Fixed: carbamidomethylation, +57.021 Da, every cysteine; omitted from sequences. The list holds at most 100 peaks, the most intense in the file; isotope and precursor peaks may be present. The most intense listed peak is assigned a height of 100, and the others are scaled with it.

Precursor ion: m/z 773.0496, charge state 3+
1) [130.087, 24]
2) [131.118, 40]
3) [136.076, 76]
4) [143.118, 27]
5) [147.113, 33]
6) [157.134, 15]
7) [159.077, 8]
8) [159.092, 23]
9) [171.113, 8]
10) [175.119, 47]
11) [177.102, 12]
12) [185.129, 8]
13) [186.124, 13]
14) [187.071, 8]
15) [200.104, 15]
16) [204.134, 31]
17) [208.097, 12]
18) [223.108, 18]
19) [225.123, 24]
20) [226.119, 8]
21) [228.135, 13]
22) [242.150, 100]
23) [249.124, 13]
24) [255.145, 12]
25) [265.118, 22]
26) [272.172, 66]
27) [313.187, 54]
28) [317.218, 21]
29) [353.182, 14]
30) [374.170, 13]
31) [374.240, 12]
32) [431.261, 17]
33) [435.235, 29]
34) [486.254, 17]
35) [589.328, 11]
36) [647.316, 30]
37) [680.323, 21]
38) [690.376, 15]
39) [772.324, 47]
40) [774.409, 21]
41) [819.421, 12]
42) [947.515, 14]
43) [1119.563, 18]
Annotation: y1 +K 147.113 | y3 +GL 317.218 | y4 +G 374.240 | y5 +G 431.261 | y7 +SA 589.328 | y8 +T 690.376 | y9 +E 819.421 | y10 +K 947.515 | y12 +GD 1119.563 | b2 +IQ 242.150 | b3 +A 313.187 | y1-NH3 130.087 | b2-NH3 225.123 | internal-GLG 228.135 | imm W 159.092
Suggested sequence: IQALGLGEDWDGDKETSAGGGLK (very high)
Chemical formula: C99H157N27O37 | Calculated mass: 2316.1234 Da | Precursor error: +1.6 ppm | Backbone bonds with an ion: 11 of 22 | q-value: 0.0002 | Protein: Procollagen-lysine,2-oxoglutarate 5-dioxygenase 1 (PLOD1, F6V2X7) | Species: Equus caballus | Precursor neutral mass: 2316.127 Da | Order taken from the database: I1-Q2, L4-D11, G12-D13, S17-A18, G21-L22

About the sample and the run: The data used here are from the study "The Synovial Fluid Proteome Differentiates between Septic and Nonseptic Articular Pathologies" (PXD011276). Organism: Equus caballus. Sample conditions: material: synovial fluid; health: osteoarthritis; extract: ProteoMiner low-abundance protein enrichment, on-bead tryptic digest. Peptides were generated by digestion with trypsin. For these measurements the instrument was Q Exactive.